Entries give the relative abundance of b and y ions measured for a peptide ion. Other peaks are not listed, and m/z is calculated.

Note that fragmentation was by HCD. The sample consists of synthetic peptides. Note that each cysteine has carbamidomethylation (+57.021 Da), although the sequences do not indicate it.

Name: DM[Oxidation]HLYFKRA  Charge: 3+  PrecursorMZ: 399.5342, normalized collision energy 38
pic 246.156 / 36 y2
pic 257.110 / 5 b4++
pic 261.163 / 8 y4++
pic 263.070 / 3 b2
pic 342.695 / 10 y5++
pic 374.251 / 100 y3
pic 399.237 / 11 y6++
pic 400.129 / 23 b3
pic 467.767 / 16 y7++
pic 513.213 / 4 b4
pic 521.319 / 86 y4
pic 684.383 / 70 y5
pic 797.467 / 36 y6

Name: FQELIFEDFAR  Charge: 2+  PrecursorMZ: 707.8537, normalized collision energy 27
pic 175.119 / 4 y1
pic 246.156 / 3 y2
pic 276.134 / 87 b2
pic 393.224 / 12 y3
pic 405.177 / 60 b3
pic 508.251 / 13 y4
pic 518.261 / 35 b4
pic 631.345 / 8 b5
pic 634.320 / 2 y10++
pic 637.294 / 22 y5
pic 784.362 / 100 y6
pic 897.446 / 62 y7
pic 1010.531 / 37 y8
pic 1139.573 / 77 y9

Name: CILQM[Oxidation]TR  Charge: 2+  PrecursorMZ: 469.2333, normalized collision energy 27
pic 175.119 / 3 y1
pic 274.122 / 33 b2
pic 276.167 / 4 y2
pic 332.676 / 5 y5++
pic 387.206 / 5 b3
pic 423.202 / 11 y3
pic 515.265 / 1 b4
pic 551.261 / 32 y4
pic 664.345 / 100 y5
pic 777.429 / 5 y6

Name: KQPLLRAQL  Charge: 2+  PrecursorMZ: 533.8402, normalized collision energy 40
pic 257.161 / 8 b2
pic 405.763 / 2 y7++
pic 487.299 / 4 y4
pic 600.383 / 8 y5
pic 713.467 / 8 y6
pic 810.520 / 100 y7
pic 938.578 / 5 y8

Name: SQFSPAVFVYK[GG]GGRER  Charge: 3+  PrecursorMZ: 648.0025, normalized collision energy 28
pic 175.119 / 2 y1
pic 216.098 / 31 b2
pic 363.166 / 5 b3
pic 450.198 / 2 b4
pic 613.325 / 6 y9++
pic 662.860 / 2 y10++
pic 698.378 / 3 y11++
pic 746.905 / 47 y12++
pic 790.421 / 40 y13++
pic 863.955 / 100 y14++

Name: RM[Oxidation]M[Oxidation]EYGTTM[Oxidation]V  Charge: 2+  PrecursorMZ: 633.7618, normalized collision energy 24
pic 265.122 / 78 y2
pic 366.169 / 36 y3
pic 400.657 / 3 b6++
pic 451.179 / 7 b3
pic 467.217 / 6 y4
pic 501.705 / 9 b8++
pic 524.238 / 7 y5
pic 575.222 / 30 b9++
pic 580.222 / 14 b4
pic 687.302 / 8 y6
pic 743.285 / 36 b5
pic 800.307 / 18 b6
pic 901.354 / 56 b7
pic 1002.402 / 100 b8
pic 1149.437 / 15 b9

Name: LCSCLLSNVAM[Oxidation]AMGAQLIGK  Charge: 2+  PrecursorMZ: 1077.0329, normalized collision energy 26
pic 147.113 / 5 y1
pic 204.134 / 71 y2
pic 274.122 / 14 b2
pic 317.218 / 37 y3
pic 361.154 / 5 b3
pic 430.302 / 28 y4
pic 521.185 / 18 b4
pic 558.361 / 20 y5
pic 629.398 / 6 y6
pic 634.269 / 42 b5
pic 686.420 / 58 y7
pic 747.353 / 40 b6
pic 817.460 / 31 y8
pic 834.385 / 13 b7
pic 888.497 / 39 y9
pic 940.476 / 17 y18++
pic 948.428 / 11 b8
pic 1035.533 / 40 y10
pic 1047.496 / 44 b9
pic 1106.570 / 100 y11
pic 1118.533 / 7 b10
pic 1265.569 / 14 b11
pic 1319.681 / 29 y13
pic 1406.713 / 77 y14
pic 1467.646 / 7 b13
pic 1519.797 / 28 y15

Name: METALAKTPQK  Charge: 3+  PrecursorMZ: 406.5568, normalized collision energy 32
pic 147.113 / 28 y1
pic 186.616 / 2 y3++
pic 237.140 / 1 y4++
pic 261.090 / 22 b2
pic 275.171 / 8 y2
pic 301.187 / 7 y5++
pic 336.706 / 6 y6++
pic 362.138 / 6 b3
pic 372.224 / 100 y3
pic 393.248 / 23 y7++
pic 428.766 / 18 y8++
pic 433.175 / 4 b4
pic 473.272 / 43 y4
pic 543.811 / 9 y10++
pic 601.367 / 27 y5
pic 672.404 / 62 y6
pic 785.488 / 29 y7
pic 856.525 / 15 y8
pic 957.573 / 1 y9

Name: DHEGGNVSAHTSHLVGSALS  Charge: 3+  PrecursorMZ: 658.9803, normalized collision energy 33
pic 106.050 / 16 y1
pic 110.071 / 18 immonium H
pic 219.134 / 28 y2
pic 253.093 / 65 b2
pic 382.136 / 25 b3
pic 398.665 / 1 b8++
pic 439.157 / 2 b4
pic 496.179 / 2 b5
pic 502.713 / 4 b10++
pic 533.293 / 1 y6
pic 596.753 / 5 b12++
pic 610.222 / 11 b6
pic 665.282 / 100 b13++
pic 709.290 / 10 b7
pic 721.824 / 48 b14++
pic 771.358 / 23 b15++
pic 796.322 / 2 b8
pic 799.869 / 16 b16++
pic 843.385 / 12 b17++
pic 867.359 / 5 b9
pic 878.904 / 13 b18++
pic 1004.418 / 2 b10
pic 1105.466 / 1 b11
pic 1192.498 / 2 b12

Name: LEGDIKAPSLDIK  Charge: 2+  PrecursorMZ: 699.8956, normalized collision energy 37
pic 147.113 / 84 y1
pic 243.134 / 68 b2
pic 260.197 / 97 y2
pic 300.155 / 12 b3
pic 375.224 / 21 y3
pic 415.182 / 78 b4
pic 436.266 / 7 y8++
pic 488.308 / 10 y4
pic 492.808 / 2 y9++
pic 528.266 / 16 b5
pic 575.340 / 8 y5
pic 578.832 / 10 y11++
pic 643.354 / 7 y12++
pic 656.361 / 7 b6
pic 672.393 / 100 y6
pic 727.398 / 41 b7
pic 743.430 / 76 y7
pic 871.525 / 47 y8
pic 984.609 / 15 y9
pic 1024.567 / 2 b10
pic 1099.636 / 2 y10
pic 1139.594 / 18 b11
pic 1156.657 / 15 y11

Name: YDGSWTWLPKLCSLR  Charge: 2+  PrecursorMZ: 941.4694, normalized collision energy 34
pic 175.119 / 11 y1
pic 279.098 / 7 b2
pic 288.203 / 3 y2
pic 336.119 / 5 b3
pic 375.235 / 4 y3
pic 423.151 / 2 b4
pic 437.252 / 4 y7++
pic 535.266 / 5 y4
pic 637.358 / 4 y10++
pic 648.350 / 6 y5
pic 730.398 / 4 y11++
pic 776.445 / 3 y6
pic 802.424 / 2 y13++
pic 873.497 / 100 y7
pic 986.582 / 30 y8
pic 1172.661 / 30 y9
pic 1273.708 / 23 y10
pic 1459.788 / 3 y11

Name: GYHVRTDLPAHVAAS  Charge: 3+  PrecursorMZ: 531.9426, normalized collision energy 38
pic 106.050 / 12 y1
pic 177.087 / 16 y2
pic 221.092 / 4 b2
pic 248.124 / 3 y3
pic 307.164 / 6 b5++
pic 347.193 / 1 y4
pic 357.688 / 1 b6++
pic 358.151 / 21 b3
pic 415.201 / 39 b7++
pic 457.219 / 3 b4
pic 471.743 / 50 b8++
pic 484.251 / 3 y5
pic 520.270 / 67 b9++
pic 555.788 / 100 b10++
pic 613.320 / 2 b5
pic 624.318 / 22 b11++
pic 652.341 / 3 y7
pic 673.852 / 2 b12++
pic 687.368 / 1 y13++
pic 709.370 / 1 b13++
pic 765.425 / 2 y8
pic 829.395 / 22 b7
pic 942.479 / 33 b8
pic 1110.569 / 55 b10

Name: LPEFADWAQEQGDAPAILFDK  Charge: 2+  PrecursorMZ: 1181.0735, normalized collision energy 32
pic 147.113 / 20 y1
pic 211.144 / 35 b2
pic 262.140 / 48 y2
pic 340.187 / 41 b3
pic 409.208 / 61 y3
pic 487.255 / 23 b4
pic 522.292 / 98 y4
pic 558.292 / 21 b5
pic 635.376 / 24 y5
pic 673.319 / 61 b6
pic 803.466 / 100 y7
pic 859.398 / 21 b7
pic 874.503 / 67 y8
pic 930.436 / 23 b8
pic 989.530 / 11 y9
pic 1046.552 / 47 y10
pic 1058.494 / 22 b9
pic 1174.610 / 24 y11
pic 1187.537 / 12 b10
pic 1303.653 / 33 y12
pic 1431.711 / 27 y13
pic 1502.749 / 43 y14
pic 1558.681 / 11 b14
pic 1688.828 / 11 y15
pic 1726.771 / 14 b16
pic 1803.855 / 10 y16